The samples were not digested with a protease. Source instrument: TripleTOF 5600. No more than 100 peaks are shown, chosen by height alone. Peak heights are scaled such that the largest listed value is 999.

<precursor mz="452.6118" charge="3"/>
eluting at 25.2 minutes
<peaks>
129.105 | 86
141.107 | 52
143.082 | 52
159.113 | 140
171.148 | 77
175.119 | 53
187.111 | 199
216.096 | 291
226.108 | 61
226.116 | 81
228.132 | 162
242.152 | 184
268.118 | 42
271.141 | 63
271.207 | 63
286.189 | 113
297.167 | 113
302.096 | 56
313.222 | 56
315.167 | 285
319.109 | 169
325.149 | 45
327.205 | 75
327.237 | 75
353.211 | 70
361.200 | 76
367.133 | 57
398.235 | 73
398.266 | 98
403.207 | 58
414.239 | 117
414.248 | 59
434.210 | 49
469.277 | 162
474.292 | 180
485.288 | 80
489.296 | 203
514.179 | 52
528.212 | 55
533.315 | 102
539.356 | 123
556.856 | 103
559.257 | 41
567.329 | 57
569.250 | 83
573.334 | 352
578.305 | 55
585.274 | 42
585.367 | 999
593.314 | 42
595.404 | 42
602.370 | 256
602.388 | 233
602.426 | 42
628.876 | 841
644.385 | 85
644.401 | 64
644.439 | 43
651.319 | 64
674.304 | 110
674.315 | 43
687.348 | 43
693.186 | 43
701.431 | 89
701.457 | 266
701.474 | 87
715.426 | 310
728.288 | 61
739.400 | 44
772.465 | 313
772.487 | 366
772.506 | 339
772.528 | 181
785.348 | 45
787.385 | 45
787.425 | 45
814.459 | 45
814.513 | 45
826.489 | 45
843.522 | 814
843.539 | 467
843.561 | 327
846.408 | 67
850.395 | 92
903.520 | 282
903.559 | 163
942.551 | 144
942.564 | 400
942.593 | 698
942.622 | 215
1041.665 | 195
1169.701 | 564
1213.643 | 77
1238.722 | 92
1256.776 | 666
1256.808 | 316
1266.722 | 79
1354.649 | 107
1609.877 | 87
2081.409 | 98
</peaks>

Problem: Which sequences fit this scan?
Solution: VSGAVVAAVIWRK [confident]

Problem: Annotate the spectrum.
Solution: 489.296: y3 | 602.370: y4 | 701.457: y5 | 772.487: y6 | 843.522: y7 | 942.593: y8 | 1041.665: y9 | 556.856: y10²⁺ | 1169.701: y11 | 585.367: y11²⁺ | 1256.776: y12 | 628.876: y12²⁺ | 187.111: b2 | 315.167: b4 | 414.239: b5 | 286.189: y2-NH3 | 826.489: y7-NH3 | 1238.722: y12-H2O | 226.116: b3-H2O | 159.113: a2 | 242.152: internal VAA | 327.205: internal GAVV

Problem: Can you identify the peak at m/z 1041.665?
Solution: The ion at m/z 1041.665 is y9, corresponding to the last 9 residues (VVAAVIWRK), charge 1+.

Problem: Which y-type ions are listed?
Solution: y3, y4, y5, y6, y7, y8, y9, y10, y11 and y12.

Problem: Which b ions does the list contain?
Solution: b2, b4 and b5.